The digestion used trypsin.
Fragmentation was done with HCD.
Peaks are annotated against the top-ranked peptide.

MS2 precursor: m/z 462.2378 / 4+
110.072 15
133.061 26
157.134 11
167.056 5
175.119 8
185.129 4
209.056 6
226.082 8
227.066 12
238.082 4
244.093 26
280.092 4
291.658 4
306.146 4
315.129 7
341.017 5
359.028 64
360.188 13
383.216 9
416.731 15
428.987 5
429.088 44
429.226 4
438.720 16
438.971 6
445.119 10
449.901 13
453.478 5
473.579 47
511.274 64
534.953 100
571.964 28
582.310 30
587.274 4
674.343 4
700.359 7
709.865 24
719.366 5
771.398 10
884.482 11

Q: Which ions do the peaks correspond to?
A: 175.119 (y1), 383.216 (y3), 511.274 (y4), 582.310 (y5), 291.658 (y5^2), 719.366 (y6), 360.188 (y6^2), 416.731 (y7^2), 674.343 (y11^2), 449.901 (y11^3), 709.865 (y12^2), 473.579 (y12^3), 534.953 (y14^3), 244.093 (b2), 315.129 (b3), 226.082 (b2-H2O), 227.066 (b2-NH3), 157.134 (int AI-CO), 185.129 (int AI), 110.072 (imm(H))

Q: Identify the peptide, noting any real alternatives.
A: DQAIATREELHAQHAR
ID confidence: 99%

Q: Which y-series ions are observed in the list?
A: y1, y3, y4, y5, y6, y7, y11, y12 and y14.

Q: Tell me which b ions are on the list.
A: b2 and b3.

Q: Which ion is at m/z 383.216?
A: That's y3 at m/z 383.216, in other words the last 3 residues (HAR), charge 1+.

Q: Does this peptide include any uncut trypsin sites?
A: 1 altogether: after R7.